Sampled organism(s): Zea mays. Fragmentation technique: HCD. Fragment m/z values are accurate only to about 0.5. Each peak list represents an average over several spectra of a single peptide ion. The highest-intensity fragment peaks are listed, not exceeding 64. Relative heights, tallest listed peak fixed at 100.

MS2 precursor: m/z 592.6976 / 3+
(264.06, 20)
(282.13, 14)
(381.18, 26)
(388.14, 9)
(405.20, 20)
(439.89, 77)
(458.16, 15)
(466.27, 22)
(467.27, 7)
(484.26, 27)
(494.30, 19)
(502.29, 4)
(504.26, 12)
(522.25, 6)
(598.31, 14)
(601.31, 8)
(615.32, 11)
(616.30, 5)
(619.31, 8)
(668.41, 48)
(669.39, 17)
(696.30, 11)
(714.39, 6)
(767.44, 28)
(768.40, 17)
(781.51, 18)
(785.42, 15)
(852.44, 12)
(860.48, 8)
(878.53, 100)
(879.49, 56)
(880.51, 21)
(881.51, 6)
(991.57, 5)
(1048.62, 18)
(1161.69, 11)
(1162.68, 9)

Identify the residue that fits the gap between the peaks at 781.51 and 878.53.
A difference of 97.02 is observed; it matches proline (P), residue mass 97.05.

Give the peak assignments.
[(484.26, "y4+"), (668.41, "y6+"), (781.51, "y7+"), (878.53, "y8+"), (439.89, "y8++"), (991.57, "y9+"), (1048.62, "y10+"), (1161.69, "y11+"), (458.16, "y13+++"), (405.20, "b3+"), (502.29, "b4+"), (615.32, "b5+"), (785.42, "b7+"), (466.27, "y4-H2O+"), (860.48, "y8-H2O+"), (598.31, "b5-NH3+"), (767.44, "b7-H2O+"), (264.06, "a2+"), (388.14, "b3-NH3+ or y11+++"), (616.30, "b5+ isotope"), (669.39, "y6+ isotope"), (879.49, "y8+ isotope"), (1162.68, "y11+ isotope")]

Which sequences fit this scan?
QYLPLLGLPIALHSLK, almost certain, 99%

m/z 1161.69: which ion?
m/z 1161.69 is labelled y11+, which refers to the last 11 residues (LGLPIALHSLK), charge 1+.

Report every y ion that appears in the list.
y4, y6, y7, y8, y9, y10, y11 and y13.